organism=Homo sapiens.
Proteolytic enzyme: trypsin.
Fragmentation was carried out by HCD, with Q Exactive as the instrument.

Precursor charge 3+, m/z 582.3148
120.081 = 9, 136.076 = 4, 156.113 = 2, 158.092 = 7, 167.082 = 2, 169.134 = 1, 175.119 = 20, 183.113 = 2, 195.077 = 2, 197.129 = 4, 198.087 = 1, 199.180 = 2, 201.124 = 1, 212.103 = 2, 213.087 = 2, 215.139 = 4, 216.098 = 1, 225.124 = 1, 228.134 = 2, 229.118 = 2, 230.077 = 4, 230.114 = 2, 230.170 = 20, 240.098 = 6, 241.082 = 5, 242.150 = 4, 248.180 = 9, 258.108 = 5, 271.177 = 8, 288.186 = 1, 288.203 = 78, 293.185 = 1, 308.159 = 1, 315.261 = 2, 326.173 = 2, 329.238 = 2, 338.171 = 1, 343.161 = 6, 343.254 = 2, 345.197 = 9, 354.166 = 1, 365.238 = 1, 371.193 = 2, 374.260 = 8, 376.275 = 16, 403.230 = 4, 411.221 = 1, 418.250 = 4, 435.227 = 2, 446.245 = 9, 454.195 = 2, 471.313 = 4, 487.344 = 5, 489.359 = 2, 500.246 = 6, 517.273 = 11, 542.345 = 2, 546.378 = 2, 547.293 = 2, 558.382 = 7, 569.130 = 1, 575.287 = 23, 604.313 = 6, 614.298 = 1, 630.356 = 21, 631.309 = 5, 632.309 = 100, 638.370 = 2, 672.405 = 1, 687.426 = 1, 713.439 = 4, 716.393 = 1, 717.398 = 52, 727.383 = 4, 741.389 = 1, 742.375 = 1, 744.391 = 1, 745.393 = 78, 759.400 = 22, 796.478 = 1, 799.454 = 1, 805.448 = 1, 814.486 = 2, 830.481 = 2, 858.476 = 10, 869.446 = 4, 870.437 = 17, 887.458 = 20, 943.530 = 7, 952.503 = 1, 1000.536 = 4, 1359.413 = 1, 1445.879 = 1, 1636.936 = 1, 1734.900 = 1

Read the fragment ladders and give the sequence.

With m/z 582.3148 and charge 3+, the precursor has a neutral mass of 1743.923 Da.

y series, C-terminal residue first, counted from water plus a proton (19.018):
y1 175.119: +156.101 = R
y2 288.203: +113.084 = L/I
y3 403.230: +115.027 = D
y4 517.273: +114.043 = N
y5 630.356: +113.083 = L/I
y6 759.400: +129.044 = E
y7 887.458: +128.058 = Q
y8 1000.536: +113.078 = L/I
MH+ exceeds the last y ion by 744.39, corresponding to a gap, left open

The b ions, taken from the N-terminus, build up from a proton (1.007):
b1 345.197: +344.190 = D with the terminal +229.16
b2 446.245: +101.048 = T
b3 575.287: +129.042 = E
b4 632.309: +57.022 = G
b5 745.393: +113.084 = L/I
b6 858.476: +113.083 = L/I

Peptide match [TMT6plex]-DTEGLIQEINDLR; calc. mass 1743.921 Da. The mass differences alone cannot distinguish L from I.

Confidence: 0.99
Assignments: y1 +R = 175.119, y2 +L = 288.203, y3 +D = 403.230, y4 +N = 517.273, y5 +I = 630.356, y6 +E = 759.400, y7 +Q = 887.458, y8 +I = 1000.536, b1 +[TMT6plex]-D = 345.197, b2 +T = 446.245, b3 +E = 575.287, b4 +G = 632.309, b5 +L = 745.393, b6 +I = 858.476, y1-17 = 158.092, y2-17 = 271.177, y4-17 = 500.246, y6-18 = 741.389, y6-17 = 742.375, y7-18 = 869.446, y7-17 = 870.437, y7-18^2 = 435.227, b4-18 = 614.298, b5-18 = 727.383, a2 = 418.250, a3 = 547.293, a4 = 604.313, a5 = 717.398, a6 = 830.481, internal DL-28 = 201.124, internal IN = 228.134, internal DL = 229.118, internal ND = 230.077, internal QE-28 = 230.114, internal QE-18 = 240.098, internal IQ = 242.150, internal QE = 258.108, internal IND = 343.161, internal IQE = 371.193, intact tag = 230.170